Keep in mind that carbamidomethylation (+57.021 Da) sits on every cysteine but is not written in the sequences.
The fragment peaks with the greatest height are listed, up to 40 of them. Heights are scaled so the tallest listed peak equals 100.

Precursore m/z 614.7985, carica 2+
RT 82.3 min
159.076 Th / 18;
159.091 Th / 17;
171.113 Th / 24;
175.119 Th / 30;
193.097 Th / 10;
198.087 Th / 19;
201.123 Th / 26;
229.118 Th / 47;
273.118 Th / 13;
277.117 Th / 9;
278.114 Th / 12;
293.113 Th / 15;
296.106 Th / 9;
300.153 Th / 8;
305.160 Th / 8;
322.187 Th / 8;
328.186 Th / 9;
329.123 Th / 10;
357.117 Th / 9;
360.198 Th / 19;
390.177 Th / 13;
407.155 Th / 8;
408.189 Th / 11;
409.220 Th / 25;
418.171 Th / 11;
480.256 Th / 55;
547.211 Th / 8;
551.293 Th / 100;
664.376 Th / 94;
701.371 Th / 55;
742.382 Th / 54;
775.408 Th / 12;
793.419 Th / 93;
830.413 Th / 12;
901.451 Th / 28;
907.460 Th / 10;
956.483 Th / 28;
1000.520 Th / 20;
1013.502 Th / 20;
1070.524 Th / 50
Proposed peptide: GTGGYELAASFR
Estimated confidence: 99%
Competing matches: none close
Molecular formula: C54H81N15O18 | Monoisotopic mass: 1227.5884 Da | Error: -4.8 ppm | Matched intensity: 61% | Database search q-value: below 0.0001 | Organism: Ruegeria pomeroyi | Neutral mass: 1227.582 Da
Annotation:
159.076 Th / 18 b(2);
159.091 Th / 17 unknown;
171.113 Th / 24 unknown;
175.119 Th / 30 y(1);
193.097 Th / 10 unknown;
198.087 Th / 19 b(3)-H2O;
201.123 Th / 26 unknown;
229.118 Th / 47 unknown;
273.118 Th / 13 b(4);
277.117 Th / 9 unknown;
278.114 Th / 12 internal GGY;
293.113 Th / 15 internal YE;
296.106 Th / 9 unknown;
300.153 Th / 8 unknown;
305.160 Th / 8 y(2)-NH3;
322.187 Th / 8 y(2);
328.186 Th / 9 unknown;
329.123 Th / 10 unknown;
357.117 Th / 9 unknown;
360.198 Th / 19 unknown;
390.177 Th / 13 unknown;
407.155 Th / 8 internal GGYE;
408.189 Th / 11 unknown;
409.220 Th / 25 y(3);
418.171 Th / 11 b(5)-H2O;
480.256 Th / 55 y(4);
547.211 Th / 8 b(6)-H2O;
551.293 Th / 100 y(5);
664.376 Th / 94 y(6);
701.371 Th / 55 unknown;
742.382 Th / 54 unknown;
775.408 Th / 12 y(7)-H2O;
793.419 Th / 93 y(7);
830.413 Th / 12 unknown;
901.451 Th / 28 unknown;
907.460 Th / 10 unknown;
956.483 Th / 28 y(8);
1000.520 Th / 20 unknown;
1013.502 Th / 20 y(9);
1070.524 Th / 50 y(10)

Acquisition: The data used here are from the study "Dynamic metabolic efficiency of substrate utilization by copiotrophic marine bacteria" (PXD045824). The study covers Alteromonas macleodii and Ruegeria pomeroyi DSS-3. Recorded for this sample: strain: DSS-3; material: cells; medium: acetate. The proteins had been digested by trypsin. What were the spectra measured on? Orbitrap Fusion.